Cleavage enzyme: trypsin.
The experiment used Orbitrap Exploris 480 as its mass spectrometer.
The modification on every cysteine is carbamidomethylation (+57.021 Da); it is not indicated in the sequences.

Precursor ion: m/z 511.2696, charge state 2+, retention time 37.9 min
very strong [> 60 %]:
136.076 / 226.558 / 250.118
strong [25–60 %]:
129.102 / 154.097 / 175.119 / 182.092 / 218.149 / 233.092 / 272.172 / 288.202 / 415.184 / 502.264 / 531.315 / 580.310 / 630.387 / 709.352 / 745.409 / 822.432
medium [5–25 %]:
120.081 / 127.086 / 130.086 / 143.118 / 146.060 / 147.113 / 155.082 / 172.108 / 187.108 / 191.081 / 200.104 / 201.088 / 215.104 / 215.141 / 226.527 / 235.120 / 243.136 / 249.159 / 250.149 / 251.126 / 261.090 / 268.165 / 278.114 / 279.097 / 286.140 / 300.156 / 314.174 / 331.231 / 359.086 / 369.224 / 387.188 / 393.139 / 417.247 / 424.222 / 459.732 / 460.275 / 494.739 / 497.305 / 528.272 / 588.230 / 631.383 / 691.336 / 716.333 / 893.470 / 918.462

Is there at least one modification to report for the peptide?
No, nothing to report.

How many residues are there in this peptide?
Number of residues: 8.

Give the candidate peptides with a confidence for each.
  QALEYEIR (confidence 99%)

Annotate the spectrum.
{"136.076": "Y immonium", "580.310": "y4", "822.432": "y6", "709.352": "y5", "175.119": "y1", "288.202": "y2", "502.264": "precursor-18^2", "182.092": "b2-18", "172.108": "a2", "893.470": "y7", "691.336": "y5-18", "200.104": "b2", "417.247": "y3", "716.333": "b6-18", "424.222": "b4-18"}
Looks chimeric with: NYDVAEIAK, charge 2, m/z 511.76; its peaks: y1 147.113, y2 218.149, b2 278.114, b3 393.139, y4 460.275, y5 531.315, y6 630.387, y7 745.409